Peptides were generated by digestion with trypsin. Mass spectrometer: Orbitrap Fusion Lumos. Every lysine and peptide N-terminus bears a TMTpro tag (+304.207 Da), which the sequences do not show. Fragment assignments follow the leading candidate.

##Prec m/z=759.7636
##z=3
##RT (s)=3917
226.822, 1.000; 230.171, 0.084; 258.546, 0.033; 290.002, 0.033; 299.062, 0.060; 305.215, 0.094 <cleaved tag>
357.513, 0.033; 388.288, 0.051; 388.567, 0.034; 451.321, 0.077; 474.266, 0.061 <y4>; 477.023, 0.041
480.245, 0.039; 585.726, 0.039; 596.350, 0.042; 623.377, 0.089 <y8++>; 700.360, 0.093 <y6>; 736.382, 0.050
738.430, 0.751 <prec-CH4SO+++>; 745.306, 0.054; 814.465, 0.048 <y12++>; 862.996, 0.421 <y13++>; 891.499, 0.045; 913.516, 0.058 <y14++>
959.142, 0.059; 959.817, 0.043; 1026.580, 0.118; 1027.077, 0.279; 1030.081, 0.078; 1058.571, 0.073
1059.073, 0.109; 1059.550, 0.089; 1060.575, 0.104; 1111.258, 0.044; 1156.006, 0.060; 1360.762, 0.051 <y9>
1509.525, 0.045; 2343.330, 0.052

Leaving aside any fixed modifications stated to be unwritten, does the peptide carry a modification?
Yes, modified as follows: oxidation on M1.

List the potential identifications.
M[+15.9949]TPPGLDKLPEAVER - 0.99

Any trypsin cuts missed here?
missed=1; after K8.